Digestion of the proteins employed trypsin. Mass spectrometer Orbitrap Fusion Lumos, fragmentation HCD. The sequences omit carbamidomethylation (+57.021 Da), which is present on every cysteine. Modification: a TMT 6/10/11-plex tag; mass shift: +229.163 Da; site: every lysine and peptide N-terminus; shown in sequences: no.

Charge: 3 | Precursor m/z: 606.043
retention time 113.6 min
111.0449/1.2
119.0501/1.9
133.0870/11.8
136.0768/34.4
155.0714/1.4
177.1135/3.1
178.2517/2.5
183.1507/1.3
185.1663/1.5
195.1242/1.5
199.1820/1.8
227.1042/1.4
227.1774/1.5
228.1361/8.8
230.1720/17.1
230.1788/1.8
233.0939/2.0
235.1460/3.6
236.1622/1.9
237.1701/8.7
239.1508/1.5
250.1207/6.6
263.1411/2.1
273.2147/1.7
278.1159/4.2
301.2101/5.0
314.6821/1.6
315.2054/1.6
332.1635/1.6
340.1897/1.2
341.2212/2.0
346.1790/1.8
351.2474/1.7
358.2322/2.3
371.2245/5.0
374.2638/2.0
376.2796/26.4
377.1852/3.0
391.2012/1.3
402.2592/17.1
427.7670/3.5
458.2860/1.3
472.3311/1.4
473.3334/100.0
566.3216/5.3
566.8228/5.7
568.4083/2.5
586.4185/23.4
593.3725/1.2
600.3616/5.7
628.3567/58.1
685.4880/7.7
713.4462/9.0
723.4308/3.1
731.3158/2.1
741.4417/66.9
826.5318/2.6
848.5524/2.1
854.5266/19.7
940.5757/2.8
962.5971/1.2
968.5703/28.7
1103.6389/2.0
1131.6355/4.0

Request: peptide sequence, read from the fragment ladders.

Precursor at m/z 606.043 and 3+, hence neutral mass 1815.107 Da.

y ions in order from the C-terminus, measured from water plus a proton (19.018):
y1 376.2796: +357.2618 = K(+229.16)
y2 473.3334: +97.0538 = P
y3 586.4185: +113.0851 = L/I
y4 685.4880: +99.0695 = V
y5 848.5524: +163.0644 = Y
y6 962.5971: +114.0447 = N
MH+ minus the last y ion: 853.52 = residues not identified by this step

In the b series, reading runs from the N-terminus and begins at a proton (1.007):
b1 301.2101: +300.2028 = A with the terminal +229.16
b2 402.2592: +101.0491 = T
b4 628.3567: +226.0975 = possibly E + P
b5 741.4417: +113.0850 = L/I
b6 854.5266: +113.0849 = L/I
b7 968.5703: +114.0437 = N
b8 1131.6355: +163.0652 = Y

From these steps alone: AT[gap 226.0975]LLNYVLPK. Any L could be I.

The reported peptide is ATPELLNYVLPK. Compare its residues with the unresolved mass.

PE weighs 226.095, for the gap of 226.0975.
Peptide mass: 1815.091 Da (calculated).

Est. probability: 99%
Explained peaks:
136.0768	imm. Y
199.1820	int LL-CO
227.1042	int PE
227.1774	int LL
228.1361	int LN
230.1720	intact tag
235.1460	int YV-CO
237.1701	y2++
250.1207	int NY-CO
263.1411	int YV
273.2147	a1+
278.1159	int NY
301.2101	b1+
340.1897	int PEL
341.2212	int LLN
374.2638	a2+
376.2796	y1+
377.1852	int NYV
391.2012	int LNY
402.2592	b2+
473.3334	y2+
568.4083	y3-H2O+
586.4185	y3+
600.3616	a4+
628.3567	b4+
685.4880	y4+
713.4462	a5+
723.4308	b5-H2O+
741.4417	b5+
826.5318	a6+
848.5524	y5+
854.5266	b6+
940.5757	a7+
962.5971	y6+
968.5703	b7+
1103.6389	a8+
1131.6355	b8+